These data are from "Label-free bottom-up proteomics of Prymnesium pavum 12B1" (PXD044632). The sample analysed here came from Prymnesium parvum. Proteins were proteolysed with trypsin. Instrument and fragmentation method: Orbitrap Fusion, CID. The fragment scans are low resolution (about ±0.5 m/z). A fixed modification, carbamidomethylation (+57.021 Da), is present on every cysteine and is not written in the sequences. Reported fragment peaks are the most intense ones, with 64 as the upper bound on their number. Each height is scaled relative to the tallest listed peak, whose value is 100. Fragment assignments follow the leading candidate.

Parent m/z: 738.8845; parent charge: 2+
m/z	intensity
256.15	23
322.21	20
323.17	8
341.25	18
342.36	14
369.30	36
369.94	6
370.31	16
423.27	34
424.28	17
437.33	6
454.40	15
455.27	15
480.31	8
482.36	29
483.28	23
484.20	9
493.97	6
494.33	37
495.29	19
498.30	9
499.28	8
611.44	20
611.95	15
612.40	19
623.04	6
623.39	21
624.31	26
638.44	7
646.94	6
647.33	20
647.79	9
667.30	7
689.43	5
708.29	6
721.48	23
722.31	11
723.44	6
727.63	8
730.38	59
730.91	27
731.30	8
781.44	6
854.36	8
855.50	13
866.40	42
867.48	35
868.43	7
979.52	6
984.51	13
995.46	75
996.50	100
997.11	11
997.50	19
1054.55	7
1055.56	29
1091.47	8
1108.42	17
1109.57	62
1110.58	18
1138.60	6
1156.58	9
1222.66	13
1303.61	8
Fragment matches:
- y2, 322.21
- y3, 423.27
- y4, 494.33
- y5, 623.39
- y6^2+, 369.94
- y7, 866.40
- y8, 995.46
- y8^2+, 498.30
- y9, 1108.42
- y11^2+, 646.94
- b3, 256.15
- b4, 369.30
- b5, 482.36
- b6, 611.44
- b8, 854.36
- b10, 1054.55
- y9-NH3, 1091.47
- b7-H2O, 721.48
- b11-NH3, 1138.60
- a4, 341.25
- a5, 454.40
- parent-H2O^2+, 730.38
- b7-H2O isotope, 722.31
Matches:
- LAALLEQDEATFR, probability 99%
Calculated mass: 1475.7620 Da | Mass error: -5.1 ppm | Matched intensity: 44% | Bonds covered: 10 of 12 | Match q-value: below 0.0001 | From protein: Eukaryotic translation initiation factor 3 subunit L (AB1Y20_000897, A0AB34K781) | Organism: Prymnesium parvum | Observed mass: 1475.754 Da | Residues the ladder does not order: L1-A2, F12-R13